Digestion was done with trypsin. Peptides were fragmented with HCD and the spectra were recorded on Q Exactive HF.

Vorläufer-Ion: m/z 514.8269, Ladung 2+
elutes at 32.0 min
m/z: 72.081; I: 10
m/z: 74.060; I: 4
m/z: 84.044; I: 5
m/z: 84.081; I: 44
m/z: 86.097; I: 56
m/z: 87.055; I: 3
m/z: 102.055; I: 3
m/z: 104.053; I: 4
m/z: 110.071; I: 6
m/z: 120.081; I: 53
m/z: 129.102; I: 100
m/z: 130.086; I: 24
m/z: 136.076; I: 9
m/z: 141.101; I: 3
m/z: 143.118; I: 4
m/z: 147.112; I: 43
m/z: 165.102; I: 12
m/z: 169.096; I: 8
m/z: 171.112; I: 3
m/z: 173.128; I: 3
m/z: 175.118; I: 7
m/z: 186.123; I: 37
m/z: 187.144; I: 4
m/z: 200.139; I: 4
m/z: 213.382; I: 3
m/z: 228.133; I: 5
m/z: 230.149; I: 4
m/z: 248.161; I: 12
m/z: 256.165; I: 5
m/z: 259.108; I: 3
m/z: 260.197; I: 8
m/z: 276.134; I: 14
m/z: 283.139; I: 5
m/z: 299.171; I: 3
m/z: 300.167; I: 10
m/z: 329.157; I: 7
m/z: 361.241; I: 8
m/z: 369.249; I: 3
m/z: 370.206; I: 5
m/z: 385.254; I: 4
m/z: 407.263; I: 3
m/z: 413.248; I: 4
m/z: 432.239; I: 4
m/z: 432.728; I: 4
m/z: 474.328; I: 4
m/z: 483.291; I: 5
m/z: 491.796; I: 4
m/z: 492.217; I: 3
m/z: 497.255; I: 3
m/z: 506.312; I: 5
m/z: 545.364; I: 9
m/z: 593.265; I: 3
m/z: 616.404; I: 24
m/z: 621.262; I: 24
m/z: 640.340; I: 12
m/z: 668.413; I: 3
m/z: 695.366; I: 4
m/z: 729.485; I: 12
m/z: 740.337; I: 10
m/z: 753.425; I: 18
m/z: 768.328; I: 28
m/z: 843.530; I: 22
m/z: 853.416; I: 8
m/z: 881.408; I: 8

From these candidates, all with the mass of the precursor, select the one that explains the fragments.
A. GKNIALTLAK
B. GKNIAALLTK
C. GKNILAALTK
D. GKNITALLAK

Candidate B: GKNIAALLTK.

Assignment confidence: 0.99
Peak annotations: y1-H2O at 129.102 | imm(L/I) at 86.097 | imm(K-NH3) at 84.081 | y1 at 147.112 | b2 at 186.123 | y6 at 616.404 | y1-NH3 at 130.086 | y8 at 843.530 | y7 at 729.485 | y2 at 248.161 | b3 at 300.167 | y5 at 545.364 | b2-NH3 at 169.096 | y3 at 361.241 | int(IAA) at 256.165 | parent-NH3(2+) at 506.312 | int(NIAA) at 370.206 | b3-NH3 at 283.139 | y4 at 474.328 | b4 at 413.248 | a4 at 385.254 | imm(T) at 74.060 | y2-H2O at 230.149 | int(NIA) at 299.171 | b7 at 668.413 | int(IAAL) at 369.249 | imm(N) at 87.055